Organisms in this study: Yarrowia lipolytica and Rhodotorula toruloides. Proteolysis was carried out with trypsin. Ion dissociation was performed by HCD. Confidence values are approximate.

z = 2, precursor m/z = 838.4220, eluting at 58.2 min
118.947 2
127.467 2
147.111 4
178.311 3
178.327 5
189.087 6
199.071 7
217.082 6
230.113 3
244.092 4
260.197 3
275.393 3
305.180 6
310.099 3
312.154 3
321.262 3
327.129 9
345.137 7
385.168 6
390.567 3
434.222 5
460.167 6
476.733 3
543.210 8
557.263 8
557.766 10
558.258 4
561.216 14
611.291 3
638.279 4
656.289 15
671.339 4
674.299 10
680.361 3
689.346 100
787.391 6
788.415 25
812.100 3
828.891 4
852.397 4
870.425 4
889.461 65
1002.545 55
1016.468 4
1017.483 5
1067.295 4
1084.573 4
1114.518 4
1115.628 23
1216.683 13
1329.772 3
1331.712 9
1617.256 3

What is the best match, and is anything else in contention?
DTQDTLLTVPSAESAK
Probability correct: 99%

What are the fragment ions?
147.11  y1
305.18  y3
434.22  y4
689.35  y7
788.42  y8
889.46  y9
1002.55  y10
1115.63  y11
1216.68  y12
1331.71  y13
217.08  b2
345.14  b3
460.17  b4
561.22  b5
674.30  b6
787.39  b7
1084.57  b10
671.34  y7-H2O
199.07  b2-H2O
327.13  b3-H2O
543.21  b5-H2O
656.29  b6-H2O
870.43  b8-H2O
189.09  a2
230.11  internal TQ
244.09  internal QD
385.17  internal PSAE

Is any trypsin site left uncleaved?
None present.